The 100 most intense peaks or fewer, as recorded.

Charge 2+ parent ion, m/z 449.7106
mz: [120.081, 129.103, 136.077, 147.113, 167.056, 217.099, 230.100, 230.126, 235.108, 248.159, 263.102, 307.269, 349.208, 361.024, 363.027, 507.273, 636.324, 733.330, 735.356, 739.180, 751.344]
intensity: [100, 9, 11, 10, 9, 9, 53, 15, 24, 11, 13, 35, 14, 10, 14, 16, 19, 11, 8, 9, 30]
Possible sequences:
1) FDESATTK	very strong, 99%
Modified residues: none
Elemental formula: C38H59N9O16
Calculated monoisotopic mass: 897.4080 Da
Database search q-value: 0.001
Precursor neutral mass: 897.407 Da
Marked peaks: imm(F) at 120.08, y1-H2O at 129.10, y1 at 147.11, a2 at 235.11, y2 at 248.16, b2 at 263.10, y3 at 349.21, y5 at 507.27, y6 at 636.32, y7-H2O at 733.33, y7 at 751.34

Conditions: organism=Ixodes ricinus. The sample: material: whole tick protein extract (pooled ticks). The proteins had been digested by trypsin. The mass spectrometer used was Q Exactive HF, with HCD as the fragmentation method.